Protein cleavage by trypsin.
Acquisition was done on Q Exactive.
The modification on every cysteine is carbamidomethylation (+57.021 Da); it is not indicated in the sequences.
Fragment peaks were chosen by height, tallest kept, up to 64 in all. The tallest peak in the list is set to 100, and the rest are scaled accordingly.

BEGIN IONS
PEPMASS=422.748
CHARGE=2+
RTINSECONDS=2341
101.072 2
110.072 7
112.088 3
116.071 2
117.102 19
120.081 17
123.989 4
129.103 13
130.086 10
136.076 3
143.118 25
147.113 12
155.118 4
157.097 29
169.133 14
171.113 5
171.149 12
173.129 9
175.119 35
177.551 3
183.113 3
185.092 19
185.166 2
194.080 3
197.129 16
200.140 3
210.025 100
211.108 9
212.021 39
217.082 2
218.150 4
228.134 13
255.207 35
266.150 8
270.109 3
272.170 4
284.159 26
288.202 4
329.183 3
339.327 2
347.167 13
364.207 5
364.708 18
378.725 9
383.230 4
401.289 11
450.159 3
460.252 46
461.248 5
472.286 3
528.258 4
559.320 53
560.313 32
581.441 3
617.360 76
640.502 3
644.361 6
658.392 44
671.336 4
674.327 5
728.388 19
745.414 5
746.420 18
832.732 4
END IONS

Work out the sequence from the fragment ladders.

For the precursor at m/z 422.748 in charge state 2+, the neutral mass is 843.481 Da.

y ions, from the C-terminus, starting at water plus a proton (19.018):
y1 175.119: +156.101 = R
y2 288.202: +113.083 = L/I
y3 401.289: +113.087 = L/I
y5 617.360: +216.071 = maybe D + T, or E + S; order not shown
y6 745.414: +128.054 = Q
Whole peptide (MH+) minus the last y ion: 99.07 = V

Partial sequence: VQ(216.071 Da)LLR. I and L are not distinguished.

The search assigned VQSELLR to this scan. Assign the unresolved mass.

216.071 = SE (calculated 216.075)
Its calculated mass is 843.481 Da, and the precursor gives 843.481.

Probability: 95%
Fragment assignments: 617.360 y5, 175.119 y1, 728.388 y6-NH3, 228.134 b2, 401.289 y3, 211.108 b2-NH3, 364.207 y6-H2O^2+, 745.414 y6, 288.202 y2, 112.088 R-NH3 immonium, 200.140 a2, 101.072 Q immonium
Likely co-fragmented peptide: SPVVLGDR, 2+, precursor 421.74. Ions: 185.092 b2, 284.159 b3, 347.167 y3, 383.230 b4, 460.252 y4, 559.320 y5